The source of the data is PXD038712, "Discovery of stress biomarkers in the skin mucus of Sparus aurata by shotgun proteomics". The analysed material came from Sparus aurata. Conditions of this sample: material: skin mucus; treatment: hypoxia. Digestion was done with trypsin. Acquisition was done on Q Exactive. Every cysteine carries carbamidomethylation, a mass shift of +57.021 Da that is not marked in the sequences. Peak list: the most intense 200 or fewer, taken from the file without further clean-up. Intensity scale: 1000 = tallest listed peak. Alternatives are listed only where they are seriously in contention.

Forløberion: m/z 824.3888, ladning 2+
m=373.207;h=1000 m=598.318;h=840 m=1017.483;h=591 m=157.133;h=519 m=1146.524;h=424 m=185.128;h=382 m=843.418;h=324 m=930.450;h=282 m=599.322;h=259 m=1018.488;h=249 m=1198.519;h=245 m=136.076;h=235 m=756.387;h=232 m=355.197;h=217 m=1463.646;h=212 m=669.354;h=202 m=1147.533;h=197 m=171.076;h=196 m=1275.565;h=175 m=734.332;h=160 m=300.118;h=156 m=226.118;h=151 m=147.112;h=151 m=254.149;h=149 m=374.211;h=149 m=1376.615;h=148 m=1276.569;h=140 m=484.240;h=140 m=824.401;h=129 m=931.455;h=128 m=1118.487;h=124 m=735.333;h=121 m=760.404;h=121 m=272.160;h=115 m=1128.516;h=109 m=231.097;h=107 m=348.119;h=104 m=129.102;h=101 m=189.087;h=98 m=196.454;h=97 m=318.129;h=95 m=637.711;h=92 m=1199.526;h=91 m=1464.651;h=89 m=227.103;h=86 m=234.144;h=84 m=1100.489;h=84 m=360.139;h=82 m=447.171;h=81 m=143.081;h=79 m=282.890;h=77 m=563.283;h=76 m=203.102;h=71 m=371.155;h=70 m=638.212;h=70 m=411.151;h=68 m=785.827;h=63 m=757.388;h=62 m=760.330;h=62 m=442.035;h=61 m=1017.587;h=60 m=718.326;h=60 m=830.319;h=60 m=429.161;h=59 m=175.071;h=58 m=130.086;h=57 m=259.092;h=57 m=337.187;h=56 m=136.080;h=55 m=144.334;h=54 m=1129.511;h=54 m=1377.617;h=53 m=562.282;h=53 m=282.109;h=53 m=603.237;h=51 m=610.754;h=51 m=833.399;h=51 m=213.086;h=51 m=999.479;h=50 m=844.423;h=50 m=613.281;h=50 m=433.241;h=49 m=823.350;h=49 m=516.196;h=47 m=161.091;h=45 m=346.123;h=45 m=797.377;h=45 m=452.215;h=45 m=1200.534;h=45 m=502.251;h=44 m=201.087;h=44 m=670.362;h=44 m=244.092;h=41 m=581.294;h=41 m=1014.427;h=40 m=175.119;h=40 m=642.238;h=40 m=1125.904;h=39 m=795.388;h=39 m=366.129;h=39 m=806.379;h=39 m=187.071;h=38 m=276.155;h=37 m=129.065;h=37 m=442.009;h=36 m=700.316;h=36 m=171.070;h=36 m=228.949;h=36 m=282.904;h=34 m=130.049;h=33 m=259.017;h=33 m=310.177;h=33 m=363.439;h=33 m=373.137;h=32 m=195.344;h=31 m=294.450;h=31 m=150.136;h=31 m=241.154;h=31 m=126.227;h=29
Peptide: ALSTEESSSSAPQPEK
Probability correct: 0.99
Elemental formula: C67H110N18O30
Matched intensity: 70%
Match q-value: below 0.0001
Order taken from the database: A1-L2, P12-Q13
Peaks accounted for:
y1-H2O 129.102
y1-NH3 130.086
y1 147.112
a2 157.133
internal-ST-CO 161.091
internal-ST-H2O 171.076
internal-SS 175.071
b2 185.128
internal-ST 189.087
internal-TE-CO 203.102
internal-TE-H2O 213.086
internal-PQ 226.118
internal-PE 227.103
internal-TE 231.097
b3-H2O 254.149
internal-EE 259.092
b3 272.160
y2 276.155
internal-STE-H2O 300.118
internal-STE 318.129
internal-EES 346.123
b4-H2O 355.197
internal-TEE 360.139
b4 373.207
b4 13C 374.211
internal-STEE 447.171
internal-PQPE 452.215
b5-H2O 484.240
b5 502.251
y5-NH3 581.294
y5 598.318
y5 13C 599.322
b6-H2O 613.281
y6 669.354
y6 13C 670.362
b7-H2O 700.316
b7 718.326
y7 756.387
y7 13C 757.388
y8 843.418
y8 13C 844.423
y9 930.450
y9 13C 931.455
y10-H2O 999.479
y10 1017.483
y10 13C 1018.488
y11-H2O 1128.516
y11-H2O 13C 1129.511
y11 1146.524
y11 13C 1147.533
b13 1275.565
b13 13C 1276.569
y13 1376.615
y13 13C 1377.617
y14 1463.646
y14 13C 1464.651